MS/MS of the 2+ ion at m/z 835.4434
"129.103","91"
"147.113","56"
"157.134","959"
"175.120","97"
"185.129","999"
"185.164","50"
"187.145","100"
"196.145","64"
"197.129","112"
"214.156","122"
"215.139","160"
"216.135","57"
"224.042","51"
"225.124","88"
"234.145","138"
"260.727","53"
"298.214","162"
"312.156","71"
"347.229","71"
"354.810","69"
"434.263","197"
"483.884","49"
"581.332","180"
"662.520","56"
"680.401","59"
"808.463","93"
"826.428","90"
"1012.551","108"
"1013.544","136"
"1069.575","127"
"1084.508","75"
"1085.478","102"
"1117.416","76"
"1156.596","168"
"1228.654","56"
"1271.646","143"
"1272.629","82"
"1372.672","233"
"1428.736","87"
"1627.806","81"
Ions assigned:
147.11,y1 +K
234.15,y2 +S
347.23,y3 +L
434.26,y4 +S
581.33,y5 +F
680.40,y6 +V
808.46,y7 +Q
1012.55,y9 +GF
1069.58,y10 +G
1156.60,y11 +S
1271.65,y12 +D
1372.67,y13 +T
185.13,b2 +AI
298.21,b3 +L
129.10,y1-H2O
216.14,y2-H2O
157.13,a2
826.43,p-H2O 2+
187.15,internal LT-CO
197.13,internal LT-H2O
215.14,internal LT
Proposed peptide: AILTDSGGFQVFSLSK (very strong, 99%)
Mods: none; Molecular formula: C76H120N18O24; Error: -0.0 ppm; Matched intensity: 75%; Cleavages seen: 13 of 15; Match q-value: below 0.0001; Taxon: Bacillus subtilis; Stretches of unproven order: A1-I2, G8-F9

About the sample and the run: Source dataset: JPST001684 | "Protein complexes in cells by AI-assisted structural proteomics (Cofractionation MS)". Sample from Bacillus subtilis subsp. subtilis str. 168. The sample: strain: 168. Cleavage enzyme: trypsin. The instrument was Q Exactive.